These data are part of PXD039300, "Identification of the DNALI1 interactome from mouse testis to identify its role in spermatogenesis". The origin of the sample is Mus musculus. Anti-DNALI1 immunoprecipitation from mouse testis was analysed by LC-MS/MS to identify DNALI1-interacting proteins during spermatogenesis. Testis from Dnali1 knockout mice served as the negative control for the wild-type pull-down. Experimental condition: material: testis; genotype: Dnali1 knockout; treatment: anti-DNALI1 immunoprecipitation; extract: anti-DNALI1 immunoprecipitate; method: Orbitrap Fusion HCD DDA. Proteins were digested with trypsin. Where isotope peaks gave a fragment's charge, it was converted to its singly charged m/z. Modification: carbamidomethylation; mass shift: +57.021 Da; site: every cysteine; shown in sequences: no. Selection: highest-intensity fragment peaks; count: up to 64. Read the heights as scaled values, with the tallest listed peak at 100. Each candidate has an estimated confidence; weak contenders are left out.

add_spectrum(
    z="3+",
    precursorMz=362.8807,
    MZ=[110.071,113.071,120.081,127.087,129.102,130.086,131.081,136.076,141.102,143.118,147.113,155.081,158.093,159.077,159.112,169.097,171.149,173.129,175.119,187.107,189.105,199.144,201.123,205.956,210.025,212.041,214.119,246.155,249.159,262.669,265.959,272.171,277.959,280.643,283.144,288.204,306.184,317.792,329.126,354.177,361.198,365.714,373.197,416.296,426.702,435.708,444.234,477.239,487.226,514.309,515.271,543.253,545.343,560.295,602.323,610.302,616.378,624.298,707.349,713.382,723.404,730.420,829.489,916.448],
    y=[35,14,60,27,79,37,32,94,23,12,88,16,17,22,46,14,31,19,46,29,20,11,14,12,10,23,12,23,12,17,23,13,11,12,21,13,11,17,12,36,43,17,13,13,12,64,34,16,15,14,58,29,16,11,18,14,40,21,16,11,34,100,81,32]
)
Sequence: ASVVNAELRK
Match probability: 99%
Next best: none found
Modifications: none
Chemical formula: C46H83N15O15
Theoretical neutral mass: 1085.6193 Da
Precursor error: +0.9 ppm
Matched intensity: 29%
Bonds covered: 7 of 9
From protein: Sperm equatorial segment protein 1 (Spesp1, Q9D5A0)
Protein positions: 360-369
Taxon: Mus musculus
Assignments: [(147.113, "y1"), (416.296, "y3"), (545.343, "y4"), (616.378, "y5"), (730.420, "y6"), (365.714, "y6^2+"), (829.489, "y7"), (159.077, "b2"), (129.102, "y1-18"), (130.086, "y1-17"), (131.081, "a2")]